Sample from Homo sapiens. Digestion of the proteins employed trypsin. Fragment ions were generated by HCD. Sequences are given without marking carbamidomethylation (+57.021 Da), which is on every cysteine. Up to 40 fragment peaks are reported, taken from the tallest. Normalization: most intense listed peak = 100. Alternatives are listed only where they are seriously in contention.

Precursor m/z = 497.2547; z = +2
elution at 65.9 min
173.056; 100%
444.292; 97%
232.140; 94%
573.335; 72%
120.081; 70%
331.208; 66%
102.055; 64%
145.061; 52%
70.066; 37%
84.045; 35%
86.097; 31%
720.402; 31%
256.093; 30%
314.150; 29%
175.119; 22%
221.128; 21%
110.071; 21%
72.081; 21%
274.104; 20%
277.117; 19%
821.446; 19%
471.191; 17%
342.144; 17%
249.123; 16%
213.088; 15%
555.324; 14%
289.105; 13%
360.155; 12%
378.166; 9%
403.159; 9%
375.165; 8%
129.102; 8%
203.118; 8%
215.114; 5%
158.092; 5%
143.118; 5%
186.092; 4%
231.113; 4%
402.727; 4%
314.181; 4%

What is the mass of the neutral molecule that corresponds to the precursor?
992.495 Da; that is (m/z − 1.00728) times 2.

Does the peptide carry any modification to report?
Yes: carbamylation on the N-terminus.

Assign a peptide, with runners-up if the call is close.
- (+43.01)-ETFELVGR	99%

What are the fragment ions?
{"175.12": "y1", "232.14": "y2", "331.21": "y3", "444.29": "y4", "573.34": "y5", "720.40": "y6", "821.45": "y7", "173.06": "b1", "274.10": "b2", "158.09": "y1-17", "215.11": "y2-17", "314.18": "y3-17", "555.32": "y5-18", "256.09": "b2-18", "403.16": "b3-18", "145.06": "a1", "221.13": "TF-28 internal", "231.11": "TF-18 internal", "249.12": "TF internal", "277.12": "FE internal", "360.16": "TFE-18 internal", "378.17": "TFE internal", "72.08": "V immonium", "84.05": "E-18 immonium", "86.10": "L/I immonium", "102.06": "E immonium", "120.08": "F immonium"}

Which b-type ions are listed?
b1 and b2.

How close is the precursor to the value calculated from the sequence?
m/z calculated: 497.2536. Resulting error: +2.1 ppm.